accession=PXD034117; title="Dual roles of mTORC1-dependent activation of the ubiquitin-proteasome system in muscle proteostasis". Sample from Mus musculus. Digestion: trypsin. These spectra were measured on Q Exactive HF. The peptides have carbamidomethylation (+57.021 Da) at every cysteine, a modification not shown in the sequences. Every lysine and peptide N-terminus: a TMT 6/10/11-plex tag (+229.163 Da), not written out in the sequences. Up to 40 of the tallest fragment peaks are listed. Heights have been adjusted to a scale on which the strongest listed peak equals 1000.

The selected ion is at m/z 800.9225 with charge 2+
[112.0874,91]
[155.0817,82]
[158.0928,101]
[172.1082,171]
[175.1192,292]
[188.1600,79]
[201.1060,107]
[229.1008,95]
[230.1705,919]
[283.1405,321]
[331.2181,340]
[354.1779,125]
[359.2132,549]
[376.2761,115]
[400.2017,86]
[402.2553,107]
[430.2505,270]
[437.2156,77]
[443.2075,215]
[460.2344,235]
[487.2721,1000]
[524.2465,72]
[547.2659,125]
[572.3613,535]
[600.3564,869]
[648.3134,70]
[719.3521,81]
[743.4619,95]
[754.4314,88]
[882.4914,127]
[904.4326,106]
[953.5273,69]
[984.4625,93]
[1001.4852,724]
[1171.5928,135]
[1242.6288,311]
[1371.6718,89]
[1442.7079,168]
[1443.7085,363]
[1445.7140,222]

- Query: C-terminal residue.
  Arginine, written R.

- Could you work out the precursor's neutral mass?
  The calculation (m/z − 1.00728) × 2 returns 1599.830 Da.

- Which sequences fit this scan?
  EAGLPGQATSPMGR
Certainty: 99%

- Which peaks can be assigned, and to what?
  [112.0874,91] imm(R-NH3)
[155.0817,82] int. PG
[158.0928,101] y1-NH3
[172.1082,171] ?
[175.1192,292] y1
[188.1600,79] ?
[201.1060,107] int. PM-CO
[229.1008,95] int. PM
[230.1705,919] whole tag
[283.1405,321] int. PGQ
[331.2181,340] a1
[354.1779,125] int. PGQA
[359.2132,549] b1
[376.2761,115] ?
[400.2017,86] ?
[402.2553,107] a2
[430.2505,270] b2
[437.2156,77] ?
[443.2075,215] y4-NH3
[460.2344,235] y4
[487.2721,1000] b3
[524.2465,72] ?
[547.2659,125] y5
[572.3613,535] a4
[600.3564,869] b4
[648.3134,70] y6
[719.3521,81] y7
[743.4619,95] ?
[754.4314,88] b6
[882.4914,127] b7
[904.4326,106] y9
[953.5273,69] b8
[984.4625,93] y10-NH3
[1001.4852,724] y10
[1171.5928,135] y12
[1242.6288,311] y13
[1371.6718,89] ?
[1442.7079,168] ?
[1443.7085,363] ?
[1445.7140,222] ?

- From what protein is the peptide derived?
  Atypical kinase COQ8A, mitochondrial (Coq8a, Q60936), residues 124 to 137.

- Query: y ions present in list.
  y1, y4, y5, y6, y7, y9, y10, y12 and y13.

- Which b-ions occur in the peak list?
  b1, b2, b3, b4, b6, b7 and b8.

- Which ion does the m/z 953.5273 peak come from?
  For m/z 953.5273, the assignment is b8: the first 8 residues (EAGLPGQA), charge 1+.